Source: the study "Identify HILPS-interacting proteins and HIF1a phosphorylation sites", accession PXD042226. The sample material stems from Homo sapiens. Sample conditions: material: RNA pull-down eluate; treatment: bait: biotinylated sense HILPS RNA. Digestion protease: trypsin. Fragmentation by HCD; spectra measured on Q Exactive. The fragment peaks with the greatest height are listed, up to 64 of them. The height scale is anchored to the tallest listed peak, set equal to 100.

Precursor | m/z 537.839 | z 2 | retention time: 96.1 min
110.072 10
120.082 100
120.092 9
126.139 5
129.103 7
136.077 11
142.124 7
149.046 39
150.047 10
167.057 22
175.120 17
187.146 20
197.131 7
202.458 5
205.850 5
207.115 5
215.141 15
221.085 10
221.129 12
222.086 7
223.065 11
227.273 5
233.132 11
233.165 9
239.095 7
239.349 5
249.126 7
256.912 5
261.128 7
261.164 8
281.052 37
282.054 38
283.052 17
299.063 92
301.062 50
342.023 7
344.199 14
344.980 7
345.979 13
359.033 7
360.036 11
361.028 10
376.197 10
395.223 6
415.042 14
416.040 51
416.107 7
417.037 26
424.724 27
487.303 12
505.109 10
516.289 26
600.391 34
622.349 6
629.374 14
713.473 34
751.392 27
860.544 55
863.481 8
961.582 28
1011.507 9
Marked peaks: 175.120: y1 +R | 487.303: y4 +QAI | 600.391: y5 +L | 713.473: y6 +L | 860.544: y7 +F | 215.141: b2 +IT | 197.131: b2-H2O | 344.199: b3-H2O | 187.146: a2 | 120.082: imm F
Match: ITFLLQAIR (99%)
Explained intensity: 28% | Cleavages seen: 5 of 8 | Species: Homo sapiens | Neutral mass: 1073.663 Da